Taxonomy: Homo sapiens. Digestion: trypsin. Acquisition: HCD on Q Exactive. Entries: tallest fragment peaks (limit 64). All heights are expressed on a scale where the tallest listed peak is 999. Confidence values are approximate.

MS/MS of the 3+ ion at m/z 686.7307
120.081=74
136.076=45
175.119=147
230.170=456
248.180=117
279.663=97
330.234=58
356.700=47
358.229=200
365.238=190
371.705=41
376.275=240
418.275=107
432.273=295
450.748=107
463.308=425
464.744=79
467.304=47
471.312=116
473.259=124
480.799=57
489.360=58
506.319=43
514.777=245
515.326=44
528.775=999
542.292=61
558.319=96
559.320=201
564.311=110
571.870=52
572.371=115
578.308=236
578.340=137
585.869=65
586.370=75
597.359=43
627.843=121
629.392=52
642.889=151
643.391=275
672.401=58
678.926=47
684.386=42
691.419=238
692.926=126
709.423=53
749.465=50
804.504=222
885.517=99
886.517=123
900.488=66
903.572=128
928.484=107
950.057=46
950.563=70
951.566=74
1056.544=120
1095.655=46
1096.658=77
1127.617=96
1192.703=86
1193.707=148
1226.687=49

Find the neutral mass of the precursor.
Mass (neutral) 2057.170 Da, computed as (m/z − 1.00728) × 3.

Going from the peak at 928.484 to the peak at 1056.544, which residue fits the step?
Delta = 128.060; match: glutamine (Q) (residue mass 128.059).

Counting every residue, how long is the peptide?
Length: 14 residues.

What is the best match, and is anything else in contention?
[+229.1629]-RGDSPWQVVLLDSK[+229.1629], probability 0.99

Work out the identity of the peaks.
  528.775 b7++
  230.170 whole tag
  463.308 y2
  376.275 y1
  691.419 y4
  578.308 b8++
  804.504 y5
  578.340 y3
  903.572 y6
  627.843 b9++
  1056.544 b7
  928.484 b6
  279.663 b3++
  558.319 b3
  464.744 b6++
  900.488 a6
  684.386 b10++
  371.705 b5++

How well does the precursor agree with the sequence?
The m/z should be 686.7298 in theory, so the error is +1.3 ppm.

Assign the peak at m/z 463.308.
mz=463.308; ion=y2; description=the last 2 residues (SK), charge 1+

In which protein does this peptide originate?
Vitamin K-dependent protein C (PROC, P04070), residues 220 to 233.